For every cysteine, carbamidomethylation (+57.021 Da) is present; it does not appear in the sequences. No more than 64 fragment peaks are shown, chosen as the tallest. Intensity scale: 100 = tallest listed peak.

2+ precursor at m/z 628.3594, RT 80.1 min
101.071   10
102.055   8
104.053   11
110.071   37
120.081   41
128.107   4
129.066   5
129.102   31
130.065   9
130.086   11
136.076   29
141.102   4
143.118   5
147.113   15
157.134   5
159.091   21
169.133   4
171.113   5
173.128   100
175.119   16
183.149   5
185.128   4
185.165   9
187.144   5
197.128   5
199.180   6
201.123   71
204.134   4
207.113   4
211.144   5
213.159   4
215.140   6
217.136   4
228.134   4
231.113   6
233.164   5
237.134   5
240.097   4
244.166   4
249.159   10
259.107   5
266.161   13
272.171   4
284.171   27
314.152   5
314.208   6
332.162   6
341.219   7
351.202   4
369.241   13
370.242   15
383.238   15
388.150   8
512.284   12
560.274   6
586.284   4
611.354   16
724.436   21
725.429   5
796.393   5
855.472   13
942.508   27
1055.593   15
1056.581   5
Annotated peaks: y1 +K 147.11, y2 +H 284.17, y3 +V 383.24, y4 +E 512.28, y5 +V 611.35, y6 +L 724.44, y7 +M 855.47, y8 +S 942.51, y9 +L 1055.59, b2 +SL 201.12, b3 +L 314.21, y1-H2O 129.10, y1-NH3 130.09, y2-H2O 266.16, a2 173.13, int. LV-CO 185.17, int. LV 213.16, int. VH 237.13, int. LSM-H2O 314.15, int. LSM 332.16, imm. E 102.06, imm. M 104.05, imm. H 110.07
Candidate: SLLSMLVEVHK (very strong, 99%)
Mods: none; Molecular formula: C56H98N14O16S; Monoisotopic mass: 1254.7006 Da; Precursor mass error: +2.9 ppm; Bonds covered: 9 of 10; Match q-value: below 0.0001; From protein: Carboxypeptidase D (CPD, O75976); Taxon: Homo sapiens; Observed mass: 1254.704 Da

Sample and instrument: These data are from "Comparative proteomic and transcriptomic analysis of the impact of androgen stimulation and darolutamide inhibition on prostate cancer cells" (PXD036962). The specimen is from Homo sapiens. Androgen-sensitive VCaP prostate cancer cells were stimulated with the synthetic androgen R1881 and treated with the AR antagonist darolutamide, and profiled by label-free proteomics at two time points. The study compares protein responses with transcript responses to androgen stimulation and AR inhibition. VCaP cells lysed in 5% SDS, trypsin digestion (S-trap), high-pH reverse phase fractionation into 6 fractions, 2 h nanoLC-MS/MS on Q Exactive Plus, label-free quantification with MaxQuant. Experimental condition: strain: VCaP; material: prostate cancer cell line. Digested with trypsin. Fragmentation: HCD; instrument: Q Exactive Plus.